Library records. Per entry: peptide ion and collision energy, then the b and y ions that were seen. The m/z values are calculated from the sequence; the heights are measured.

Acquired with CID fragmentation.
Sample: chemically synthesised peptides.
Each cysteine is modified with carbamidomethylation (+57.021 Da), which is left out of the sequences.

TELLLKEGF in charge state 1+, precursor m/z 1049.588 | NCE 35
344.1816  10 b3,
457.2657  17 b4,
480.2453  28 y4,
570.3497  26 b5,
593.3293  17 y5,
698.4447  8 b6,
706.4134  10 y6,
819.4974  18 y7,
827.4873  100 b7,
884.5088  37 b8

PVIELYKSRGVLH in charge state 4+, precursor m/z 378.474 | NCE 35
156.0768  11 y1,
197.1284  7 b2,
213.1290  4 y4²⁺,
223.4661  2 y6³⁺,
266.1645  1 y7³⁺,
269.1608  2 y2,
291.1795  2 y5²⁺,
310.2125  3 b3,
320.5189  8 y8³⁺,
334.6956  12 y6²⁺,
362.8817  5 b9³⁺,
368.2292  1 y3,
398.7430  14 y7²⁺,
401.2278  4 y10³⁺,
414.9117  1 b11³⁺,
425.2507  2 y4,
439.2551  100 b4,
452.6064  14 b12³⁺,
465.7684  2 b8²⁺,
471.9453  37 y12³⁺,
480.2747  23 y8²⁺,
536.8167  18 y9²⁺,
552.3392  5 b5,
581.3518  4 y5,
601.3380  28 y10²⁺,
657.8801  8 y11²⁺,
668.3839  2 y6

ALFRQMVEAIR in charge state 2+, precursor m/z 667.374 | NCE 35
288.2030  6 y2,
332.1969  2 b3,
359.2401  64 y3,
374.2021  2 b6²⁺,
423.7364  2 b7²⁺,
488.2980  50 b4,
501.7793  6 y8²⁺,
523.7762  6 b9²⁺,
575.3135  11 y9²⁺,
580.3182  2 b10²⁺,
587.3511  27 y5,
616.3566  6 b5,
631.8555  5 y10²⁺,
718.3916  39 y6,
747.3970  13 b6,
846.4502  88 y7,
975.5081  100 b8,
1002.5513  1 y8,
1046.5452  51 b9,
1159.6293  51 b10

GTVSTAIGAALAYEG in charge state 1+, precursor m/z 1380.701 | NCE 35
552.2664  2 y5,
623.3035  7 y6,
630.3457  1 b7,
694.3406  5 y7,
751.3621  16 y8,
758.4043  9 b9,
829.4414  13 b10,
864.4462  20 y9,
935.4833  4 y10,
942.5255  27 b11,
1013.5626  37 b12,
1036.5310  2 y11,
1123.5630  7 y12,
1176.6259  51 b13,
1222.6313  1 y13,
1305.6685  100 b14,
1323.6791  3 y14

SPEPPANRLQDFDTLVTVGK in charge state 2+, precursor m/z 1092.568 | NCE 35
404.2504  7 y4,
411.1874  1 b4,
503.3188  3 y5,
616.4028  1 y6,
676.8333  3 b12²⁺,
693.3203  2 b7,
717.4505  15 y7,
734.3468  6 b13²⁺,
746.4119  1 y13²⁺,
784.8706  6 b14²⁺,
803.4334  2 y14²⁺,
832.4775  9 y8,
838.9520  2 y15²⁺,
841.4127  8 b15²⁺,
849.4213  5 b8,
887.4783  2 y16²⁺,
890.9468  9 b16²⁺,
936.0047  100 y17²⁺,
941.4707  5 b17²⁺,
962.5054  5 b9,
979.5459  31 y9,
991.0049  12 b18²⁺,
1000.5260  14 y18²⁺,
1019.5156  5 b19²⁺,
1049.0524  15 y19²⁺,
1205.5909  32 b11,
1222.6313  1 y11,
1335.7155  3 y12,
1352.6593  4 b12,
1467.6863  22 b13,
1491.8165  1 y13,
1568.7340  3 b14,
1605.8595  2 y14,
1681.8180  6 b15,
1780.8865  17 b16,
1871.0022  2 y17,
1881.9341  3 b17

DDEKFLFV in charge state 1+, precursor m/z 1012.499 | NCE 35
360.1038  3 b3,
488.1987  9 b4,
635.2672  31 b5,
653.4021  5 y5,
748.3512  69 b6,
782.4447  25 y6,
895.4196  100 b7,
897.4716  7 y7

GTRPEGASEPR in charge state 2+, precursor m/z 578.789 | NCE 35
175.1190  7 y1,
272.1717  69 y2,
315.1775  3 b3,
401.2143  1 y3,
412.2303  2 b4,
488.2463  2 y4,
491.7331  1 b10²⁺,
499.7543  1 y9²⁺,
541.2729  21 b5,
550.2782  2 y10²⁺,
559.2834  5 y5,
598.2944  1 b6,
616.3049  21 y6,
669.3315  7 b7,
756.3635  6 b8,
842.4003  13 y8,
885.4061  100 b9,
982.4589  2 b10

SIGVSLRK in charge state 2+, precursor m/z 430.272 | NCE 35
147.1128  2 y1,
201.1234  18 b2,
252.1686  2 y4²⁺,
258.1448  13 b3,
301.7029  2 y5²⁺,
303.2139  2 y2,
330.2136  82 y6²⁺,
357.2133  7 b4,
386.7556  10 y7²⁺,
416.2980  6 y3,
503.3300  50 y4,
602.3984  8 y5,
659.4199  100 y6,
713.4304  5 b7

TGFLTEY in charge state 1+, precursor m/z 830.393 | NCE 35
306.1448  12 b3,
311.1237  2 y2,
412.1714  12 y3,
419.2289  14 b4,
520.2766  29 b5,
525.2555  10 y4,
649.3192  100 b6,
672.3239  7 y5

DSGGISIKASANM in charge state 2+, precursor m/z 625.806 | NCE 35
260.0877  2 b3,
264.1013  7 y2,
317.1092  8 b4,
335.1384  4 y3,
379.7058  5 b8²⁺,
411.2129  1 y8²⁺,
415.2243  4 b9²⁺,
422.1704  4 y4,
430.1932  23 b5,
458.7404  5 b10²⁺,
467.7549  4 y9²⁺,
493.2075  11 y5,
494.2589  69 b11²⁺,
496.2657  4 y10²⁺,
517.2253  7 b6,
524.7764  7 y11²⁺,
551.2804  100 b12²⁺,
568.2924  29 y12²⁺,
630.3093  2 b7,
734.3865  14 y7,
758.4043  5 b8,
821.4186  57 y8,
829.4414  13 b9,
916.4734  10 b10,
934.5026  4 y9,
987.5106  18 b11,
991.5241  2 y10,
1048.5455  1 y11,
1101.5535  8 b12

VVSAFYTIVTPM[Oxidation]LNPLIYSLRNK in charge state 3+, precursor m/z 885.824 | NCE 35
504.2816  3 b5,
552.3322  2 y9²⁺,
617.3729  3 y5,
665.8957  6 y11²⁺,
667.3450  5 b6,
739.4134  3 y12²⁺,
768.3926  4 b7,
780.4363  12 y6,
787.9398  100 y13²⁺,
838.4636  80 y14²⁺,
893.5203  2 y7,
944.5399  36 y16²⁺,
980.5452  7 b9,
995.0637  60 y17²⁺,
1076.5953  54 y18²⁺,
1081.5928  7 b10,
1103.6571  8 y9,
1150.1296  27 y19²⁺,
1185.6482  6 y20²⁺,
1217.7001  4 y10,
1229.1642  38 y21²⁺,
1278.6984  1 y22²⁺,
1330.7842  1 y11

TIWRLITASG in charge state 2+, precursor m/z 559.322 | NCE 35
163.0713  5 y2,
215.1390  8 b2,
234.1084  5 y3,
335.1561  30 y4,
335.7054  4 b5²⁺,
401.2183  2 b3,
442.7713  4 b7²⁺,
448.2402  4 y5,
452.2560  7 y8²⁺,
478.2898  18 b8²⁺,
508.7980  5 y9²⁺,
521.8058  49 b9²⁺,
670.4035  7 b5,
717.4254  5 y7,
783.4875  100 b6,
884.5353  24 b7,
903.5047  42 y8,
955.5724  30 b8